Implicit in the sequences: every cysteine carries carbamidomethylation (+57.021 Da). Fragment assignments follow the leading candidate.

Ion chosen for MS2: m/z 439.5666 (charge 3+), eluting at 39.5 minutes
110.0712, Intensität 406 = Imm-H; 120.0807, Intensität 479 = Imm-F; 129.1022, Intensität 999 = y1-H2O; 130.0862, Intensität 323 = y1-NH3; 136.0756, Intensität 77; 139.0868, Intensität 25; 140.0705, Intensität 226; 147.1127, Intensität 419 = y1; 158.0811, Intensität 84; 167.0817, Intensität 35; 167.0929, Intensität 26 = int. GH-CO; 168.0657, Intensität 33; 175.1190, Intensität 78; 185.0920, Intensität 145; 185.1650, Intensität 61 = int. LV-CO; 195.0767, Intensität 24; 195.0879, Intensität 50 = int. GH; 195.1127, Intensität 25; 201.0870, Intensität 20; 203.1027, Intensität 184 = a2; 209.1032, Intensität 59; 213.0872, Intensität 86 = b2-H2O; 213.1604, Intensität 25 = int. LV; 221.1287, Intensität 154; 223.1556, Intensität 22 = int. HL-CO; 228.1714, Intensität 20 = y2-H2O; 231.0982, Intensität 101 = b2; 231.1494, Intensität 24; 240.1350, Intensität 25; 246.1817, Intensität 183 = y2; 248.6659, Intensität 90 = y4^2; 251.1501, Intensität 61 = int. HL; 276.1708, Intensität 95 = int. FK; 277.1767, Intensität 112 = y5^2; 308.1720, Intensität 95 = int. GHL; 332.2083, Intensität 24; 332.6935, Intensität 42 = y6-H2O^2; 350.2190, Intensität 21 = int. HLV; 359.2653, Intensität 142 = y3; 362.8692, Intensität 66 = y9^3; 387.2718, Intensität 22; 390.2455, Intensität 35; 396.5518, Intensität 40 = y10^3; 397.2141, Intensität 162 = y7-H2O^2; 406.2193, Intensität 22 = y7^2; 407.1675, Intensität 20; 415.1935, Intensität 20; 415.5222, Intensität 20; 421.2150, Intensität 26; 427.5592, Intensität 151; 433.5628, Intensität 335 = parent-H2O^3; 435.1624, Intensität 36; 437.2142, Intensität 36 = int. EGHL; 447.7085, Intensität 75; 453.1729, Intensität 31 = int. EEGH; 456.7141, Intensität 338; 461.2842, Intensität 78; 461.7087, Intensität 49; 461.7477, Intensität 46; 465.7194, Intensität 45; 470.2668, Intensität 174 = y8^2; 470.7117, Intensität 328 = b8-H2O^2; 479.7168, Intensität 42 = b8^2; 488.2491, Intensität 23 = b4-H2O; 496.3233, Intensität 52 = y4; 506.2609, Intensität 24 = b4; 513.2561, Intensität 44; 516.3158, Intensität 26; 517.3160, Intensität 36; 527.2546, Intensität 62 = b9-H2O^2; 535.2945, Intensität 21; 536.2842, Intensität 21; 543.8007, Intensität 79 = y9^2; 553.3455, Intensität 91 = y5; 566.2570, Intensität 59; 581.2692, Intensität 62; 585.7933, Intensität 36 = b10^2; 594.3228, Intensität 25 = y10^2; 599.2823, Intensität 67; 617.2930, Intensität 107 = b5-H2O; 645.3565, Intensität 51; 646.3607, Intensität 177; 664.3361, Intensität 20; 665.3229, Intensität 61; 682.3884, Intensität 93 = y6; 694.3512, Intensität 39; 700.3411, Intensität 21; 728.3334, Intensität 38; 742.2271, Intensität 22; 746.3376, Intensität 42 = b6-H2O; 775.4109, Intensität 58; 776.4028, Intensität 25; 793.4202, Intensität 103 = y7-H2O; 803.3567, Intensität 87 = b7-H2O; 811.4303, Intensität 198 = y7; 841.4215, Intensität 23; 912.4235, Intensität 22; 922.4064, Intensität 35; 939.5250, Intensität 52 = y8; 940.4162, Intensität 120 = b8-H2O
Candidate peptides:
1. ETFKEEGHLVK (0.99)
Elemental formula: C59H93N15O19; Mass error: +0.6 ppm; Matched intensity: 69%; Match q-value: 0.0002; Precursor neutral mass: 1315.678 Da; Cleavage: one end was not made by the enzyme

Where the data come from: The protein sample was treated with trypsin for digestion. Setup: Orbitrap Exploris 480, HCD.